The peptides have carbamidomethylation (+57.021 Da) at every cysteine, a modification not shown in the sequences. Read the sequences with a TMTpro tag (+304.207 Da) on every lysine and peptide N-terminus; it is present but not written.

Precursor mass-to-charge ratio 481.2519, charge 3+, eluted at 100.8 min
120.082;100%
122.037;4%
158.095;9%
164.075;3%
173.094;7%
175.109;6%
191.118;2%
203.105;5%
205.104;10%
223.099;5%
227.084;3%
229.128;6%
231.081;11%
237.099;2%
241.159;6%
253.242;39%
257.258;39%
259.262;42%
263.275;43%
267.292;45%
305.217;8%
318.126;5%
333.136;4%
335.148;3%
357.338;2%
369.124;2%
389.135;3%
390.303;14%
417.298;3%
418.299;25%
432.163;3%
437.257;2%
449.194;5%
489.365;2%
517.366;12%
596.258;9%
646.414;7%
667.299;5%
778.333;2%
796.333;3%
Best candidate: LVEEAFNCR, 0.99
Formula: C56[13C]7H101N15[15N]2O19S
Matched intensity: 42%
Backbone bonds with an ion: 7 of 8
Order not shown by the fragments: C8-R9
Ion assignments:
  120.082 immonium F
  418.299 b1
  390.303 a1
  517.366 b2
  158.095 y1-NH3
  596.258 y4
  305.217 cleaved tag
  646.414 b3
  667.299 y5
  318.126 y2-NH3
  449.194 y3
  335.148 y2
  432.163 y3-NH3
  796.333 y6
  489.365 a2
  778.333 y6-H2O

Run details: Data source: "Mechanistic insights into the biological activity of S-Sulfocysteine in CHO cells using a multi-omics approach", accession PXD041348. Biological source: Cricetulus griseus. Digest: trypsin. Which instrument? timsTOF Pro.